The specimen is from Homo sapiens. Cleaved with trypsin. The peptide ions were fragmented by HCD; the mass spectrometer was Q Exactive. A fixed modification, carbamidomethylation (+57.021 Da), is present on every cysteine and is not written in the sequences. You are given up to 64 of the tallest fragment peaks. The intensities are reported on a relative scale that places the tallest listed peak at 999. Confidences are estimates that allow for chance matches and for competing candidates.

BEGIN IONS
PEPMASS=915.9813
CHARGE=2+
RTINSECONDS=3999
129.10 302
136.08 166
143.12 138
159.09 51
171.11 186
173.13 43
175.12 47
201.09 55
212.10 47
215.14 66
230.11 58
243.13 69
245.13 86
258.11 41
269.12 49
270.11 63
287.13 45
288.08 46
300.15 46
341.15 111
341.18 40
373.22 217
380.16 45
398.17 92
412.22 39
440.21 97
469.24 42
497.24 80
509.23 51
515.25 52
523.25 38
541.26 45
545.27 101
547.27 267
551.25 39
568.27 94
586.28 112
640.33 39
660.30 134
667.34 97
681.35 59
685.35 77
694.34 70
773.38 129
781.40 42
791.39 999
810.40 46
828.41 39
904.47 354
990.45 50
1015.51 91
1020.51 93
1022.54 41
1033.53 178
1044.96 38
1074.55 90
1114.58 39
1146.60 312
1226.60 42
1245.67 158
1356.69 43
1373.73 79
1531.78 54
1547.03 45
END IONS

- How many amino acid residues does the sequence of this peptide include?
  Residue count: 17.

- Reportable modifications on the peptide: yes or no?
  No, none to report.

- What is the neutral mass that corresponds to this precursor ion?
  1829.948 Da = 2 × (m/z − 1.00728).

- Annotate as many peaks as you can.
  y5	547.27
y6 +F	694.34
y7 +P	791.39
y8 +L	904.47
y9 +E	1033.53
y10 +L	1146.60
y11 +V	1245.67
y12 +Q	1373.73
y14 +GT	1531.78
b2 +VA	171.11
b3 +E	300.15
b6 +GTQ	586.28
b7 +V	685.35
y7-H2O	773.38
y9-H2O	1015.51
y12-NH3	1356.69
b5-H2O	440.21
b6-H2O	568.27
b7-H2O	667.34
b8-NH3	781.40
b10-H2O	1022.54
a2	143.12
internal-AE	201.09
internal-TQ-H2O	212.10
internal-LE-CO	215.14
internal-TQ	230.11
internal-LE	243.13
internal-PF	245.13
internal-AEG	258.11
internal-GTQ-H2O	269.12
internal-GTQ	287.13
internal-GDD	288.08
internal-PFK	373.22
internal-PFKGD	545.27
internal-PFKGDD	660.30

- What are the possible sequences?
  1. VAEGTQVLELPFKGDDI (prob. 99%)

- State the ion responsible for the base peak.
  The peak at m/z 791.39 belongs to y7, i.e. the last 7 residues (PFKGDDI), charge 1+.

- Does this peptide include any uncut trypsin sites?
  1; cleavage was missed after K13.